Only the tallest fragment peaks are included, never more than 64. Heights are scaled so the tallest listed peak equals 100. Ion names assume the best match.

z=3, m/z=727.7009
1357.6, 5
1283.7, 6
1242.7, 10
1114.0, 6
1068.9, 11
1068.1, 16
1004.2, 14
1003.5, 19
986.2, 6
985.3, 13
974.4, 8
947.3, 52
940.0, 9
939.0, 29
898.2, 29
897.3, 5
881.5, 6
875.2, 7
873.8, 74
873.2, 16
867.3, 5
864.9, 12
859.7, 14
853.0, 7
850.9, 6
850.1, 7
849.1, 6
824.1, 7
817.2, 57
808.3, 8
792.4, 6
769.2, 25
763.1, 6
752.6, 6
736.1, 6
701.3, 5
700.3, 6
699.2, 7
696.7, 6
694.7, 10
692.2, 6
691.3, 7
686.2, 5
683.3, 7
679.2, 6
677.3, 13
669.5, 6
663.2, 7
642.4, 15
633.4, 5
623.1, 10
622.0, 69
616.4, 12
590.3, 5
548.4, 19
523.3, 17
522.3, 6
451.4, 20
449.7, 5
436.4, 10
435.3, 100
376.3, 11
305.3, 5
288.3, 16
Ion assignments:
- 288.3: y2
- 435.3: y3
- 677.3: y5
- 1283.7: y10
- 642.4: y10^2
- 376.3: b1
- 523.3: b2
- 769.2: b4
- 898.2: b5
- 985.3: b6
- 1242.7: b8
- 622.0: b8^2
- 1357.6: b9
- 679.2: b9^2
- 817.2: b11^2
- 873.8: b12^2
- 947.3: b13^2
- 1004.2: b14^2
- 808.3: b11-18^2
- 864.9: b12-18^2
- 548.4: y4 or b7-18^2
- 436.4: y3 M+1
- 986.2: b6 M+1
Possible sequences: {"[+304.2054]-AFVFESQEDM[+15.9949]EIFLR": 0.99}
Calculated mass: 2180.0767 Da; Explained intensity: 63%; Observed mass: 2180.081 Da; Residues the ladder does not order: V3-F4, Q7-E8

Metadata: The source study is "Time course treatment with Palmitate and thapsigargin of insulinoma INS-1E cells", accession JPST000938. The sample analysed here came from Rattus rattus. The sample: material: INS-1E insulinoma cells; strain: INS-1E. Protein digestion was performed with trypsin. Fragmentation by CID; spectra measured on LTQ Orbitrap Velos. Fragment tolerance: 0.5 m/z.